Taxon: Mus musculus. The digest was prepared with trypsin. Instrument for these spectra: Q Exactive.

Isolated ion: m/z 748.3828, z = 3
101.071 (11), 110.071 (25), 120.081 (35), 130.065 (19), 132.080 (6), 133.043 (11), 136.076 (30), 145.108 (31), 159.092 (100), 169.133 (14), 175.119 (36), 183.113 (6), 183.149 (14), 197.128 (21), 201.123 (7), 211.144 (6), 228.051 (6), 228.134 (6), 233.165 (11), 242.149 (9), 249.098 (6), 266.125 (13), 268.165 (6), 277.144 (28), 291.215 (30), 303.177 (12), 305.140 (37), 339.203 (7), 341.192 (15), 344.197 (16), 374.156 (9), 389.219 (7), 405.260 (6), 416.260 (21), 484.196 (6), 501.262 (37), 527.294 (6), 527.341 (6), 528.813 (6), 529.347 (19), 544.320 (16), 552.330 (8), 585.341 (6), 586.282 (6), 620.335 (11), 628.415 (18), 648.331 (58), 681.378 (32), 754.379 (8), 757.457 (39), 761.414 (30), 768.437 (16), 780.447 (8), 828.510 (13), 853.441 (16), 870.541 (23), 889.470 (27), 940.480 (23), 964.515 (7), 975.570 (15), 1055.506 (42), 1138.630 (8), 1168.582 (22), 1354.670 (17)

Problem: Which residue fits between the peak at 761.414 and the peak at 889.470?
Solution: The gap amounts to 128.056; the matching residue is glutamine (Q) at residue mass 128.059.

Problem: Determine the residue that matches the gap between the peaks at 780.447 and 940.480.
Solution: The distance between the peaks is 160.033, which fits the residue mass of cysteine (C) with carbamidomethylation, 160.031.

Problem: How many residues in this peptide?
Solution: Peptide length = 16 residues.

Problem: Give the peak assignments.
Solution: 101.071 = imm. Q; 110.071 = imm. H; 120.081 = imm. F; 133.043 = imm. C(cam); 145.108 = tag ion; 159.092 = imm. W; 169.133 = int PV-CO; 175.119 = y1; 197.128 = int PV; 242.149 = int LQ; 266.125 = int HQ; 277.144 = a1; 303.177 = y2; 305.140 = b1; 341.192 = y5²⁺; 344.197 = int PVF; 389.219 = int FLQ; 416.260 = y3; 501.262 = b3; 527.294 = y4-NH3; 544.320 = y4; 585.341 = int PVFLQ; 620.335 = a4; 648.331 = b4; 681.378 = y5; 761.414 = b5; 780.447 = y6; 889.470 = b6; 940.480 = y7; 1055.506 = y8; 1168.582 = y9; 1354.670 = y10

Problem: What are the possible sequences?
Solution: [+144.1021]-C[+57.0215]PVFLQWLDC[+57.0215]VHQLQR, probability 99%

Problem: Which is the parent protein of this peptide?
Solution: Phosphatidylinositol-3,5-bisphosphate 3-phosphatase MTMR3 (Mtmr3, Q8K296), residues 473 to 488.

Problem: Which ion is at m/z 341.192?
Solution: Peak m/z 341.192 -> y5²⁺: the last 5 residues (HQLQR), charge 2+.

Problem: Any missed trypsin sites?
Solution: None.